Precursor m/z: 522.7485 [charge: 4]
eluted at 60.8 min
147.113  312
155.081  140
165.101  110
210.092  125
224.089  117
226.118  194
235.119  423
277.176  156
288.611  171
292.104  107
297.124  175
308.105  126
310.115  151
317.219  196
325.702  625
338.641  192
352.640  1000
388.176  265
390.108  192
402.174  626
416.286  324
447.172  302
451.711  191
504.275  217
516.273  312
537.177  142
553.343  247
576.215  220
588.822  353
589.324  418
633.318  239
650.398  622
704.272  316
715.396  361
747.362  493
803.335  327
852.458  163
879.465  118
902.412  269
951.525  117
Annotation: {"147.113": "y1 +K", "317.219": "y3 +GL", "416.286": "y4 +V", "553.343": "y5 +H", "277.176": "y5²⁺", "650.398": "y6 +P", "325.702": "y6²⁺", "879.465": "y8 +ND", "310.115": "b3 +HGD", "447.172": "b4 +H", "224.089": "b4²⁺", "576.215": "b5 +E", "288.611": "b5²⁺", "704.272": "b6 +Q", "352.640": "b6²⁺", "803.335": "b7 +V", "402.174": "b7²⁺", "902.412": "b8 +V", "451.711": "b8²⁺", "292.104": "b3-H2O", "235.119": "PH internal", "308.105": "FC[+57.0215] internal", "390.108": "C[+57.0215]ND internal", "537.177": "FC[+57.0215]ND internal"}
Peptide: HGDHEQVVFC[+57.0215]NDPHVGLK
Confidence: firm, 99%
Runners-up: -
Modified residues: carbamidomethylation on C10 | Calculated monoisotopic mass: 2086.9643 Da | Error: +0.3 ppm | Observed mass: 2086.965 Da

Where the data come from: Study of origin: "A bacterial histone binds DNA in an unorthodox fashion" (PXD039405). Sample conditions: organism: Bdellovibrio bacteriovorus; material: cells; extract: whole cell extract; method: Q Exactive, HCD, 120 min gradient. Protein cleavage by trypsin. These are HCD spectra.